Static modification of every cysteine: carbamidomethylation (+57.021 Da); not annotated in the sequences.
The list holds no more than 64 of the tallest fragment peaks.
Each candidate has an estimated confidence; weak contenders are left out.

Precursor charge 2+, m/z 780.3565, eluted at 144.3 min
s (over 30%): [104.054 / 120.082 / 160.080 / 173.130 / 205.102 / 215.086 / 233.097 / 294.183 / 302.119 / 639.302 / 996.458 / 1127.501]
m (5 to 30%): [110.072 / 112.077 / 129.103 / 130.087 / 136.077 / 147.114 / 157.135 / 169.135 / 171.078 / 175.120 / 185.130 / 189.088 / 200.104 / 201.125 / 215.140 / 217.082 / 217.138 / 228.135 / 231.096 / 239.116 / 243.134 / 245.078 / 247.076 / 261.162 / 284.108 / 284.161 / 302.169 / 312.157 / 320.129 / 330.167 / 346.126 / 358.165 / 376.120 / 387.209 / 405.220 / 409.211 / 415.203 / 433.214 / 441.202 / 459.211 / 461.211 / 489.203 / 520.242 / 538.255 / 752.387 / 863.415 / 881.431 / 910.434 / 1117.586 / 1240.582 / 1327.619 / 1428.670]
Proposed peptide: MTSLMDEITEDFK (prob. 99%)
Mods: none
Elemental formula: C66H106N14O25S2
Calculated monoisotopic mass: 1558.6895 Da
Bond coverage: 12 of 12
Protein: Coatomer subunit gamma (SEC21, A0A1D8PDE3)
Location: 397-409
Protein's organism: Candida albicans
Neutral mass: 1558.698 Da
Fragment assignments: y1+ at 147.114, y2+ at 294.183, y3+ at 409.211, y4+ at 538.255, y5+ at 639.302, y6+ at 752.387, y7+ at 881.431, y8+ at 996.458, y9+ at 1127.501, y10+ at 1240.582, y11+ at 1327.619, y12+ at 1428.670, b2+ at 233.097, b3+ at 320.129, b4+ at 433.214, y1-H2O+ at 129.103, y1-NH3+ at 130.087, y4-H2O+ at 520.242, y7-H2O+ at 863.415, b2-H2O+ at 215.086, b3-H2O+ at 302.119, b4-H2O+ at 415.203, a2+ at 205.102, a4+ at 405.220, internal TS-H2O at 171.078, internal SL-CO at 173.130, internal TS at 189.088, internal SL at 201.125, internal IT at 215.140, internal DE-CO at 217.082, internal EI at 243.134, internal DE at 245.078, internal MD at 247.076, internal TED at 346.126, internal DEI at 358.165, internal MDE at 376.120, internal DEIT at 459.211, internal LMDE at 489.203, imm M at 104.054, imm F at 120.082

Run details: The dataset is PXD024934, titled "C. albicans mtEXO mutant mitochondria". Sample source (organism): Candida albicans. The sample: material: isolated mitochondria; extract: FASP trypsin digest. Proteins were cut into peptides with trypsin. Spectra were acquired by HCD fragmentation; the instrument was LTQ Orbitrap Elite.